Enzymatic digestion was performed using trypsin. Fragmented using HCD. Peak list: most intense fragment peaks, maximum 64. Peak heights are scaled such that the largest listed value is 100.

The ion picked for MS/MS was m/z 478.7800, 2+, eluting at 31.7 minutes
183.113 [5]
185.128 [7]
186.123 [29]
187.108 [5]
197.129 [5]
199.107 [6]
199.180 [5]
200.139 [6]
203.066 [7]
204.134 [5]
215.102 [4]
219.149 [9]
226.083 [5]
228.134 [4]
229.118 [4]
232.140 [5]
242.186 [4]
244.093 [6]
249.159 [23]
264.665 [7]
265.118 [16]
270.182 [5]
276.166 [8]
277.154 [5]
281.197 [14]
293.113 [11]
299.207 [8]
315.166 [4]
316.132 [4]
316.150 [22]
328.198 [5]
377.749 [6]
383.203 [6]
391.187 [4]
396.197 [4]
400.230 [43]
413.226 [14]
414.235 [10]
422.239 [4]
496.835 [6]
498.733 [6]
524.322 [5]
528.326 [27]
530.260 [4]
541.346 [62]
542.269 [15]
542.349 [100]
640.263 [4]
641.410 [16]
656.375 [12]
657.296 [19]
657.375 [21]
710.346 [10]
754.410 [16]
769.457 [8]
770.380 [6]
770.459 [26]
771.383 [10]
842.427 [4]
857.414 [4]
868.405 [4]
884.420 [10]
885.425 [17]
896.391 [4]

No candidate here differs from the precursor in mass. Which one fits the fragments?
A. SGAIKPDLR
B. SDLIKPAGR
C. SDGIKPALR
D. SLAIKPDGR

Answer: B

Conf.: 99%
Matched peaks:
b2: 203.066
y2: 232.140
y5++: 264.665
b3: 316.150
y7++: 377.749
y4-NH3: 383.203
y4: 400.230
y5: 528.326
y6: 641.410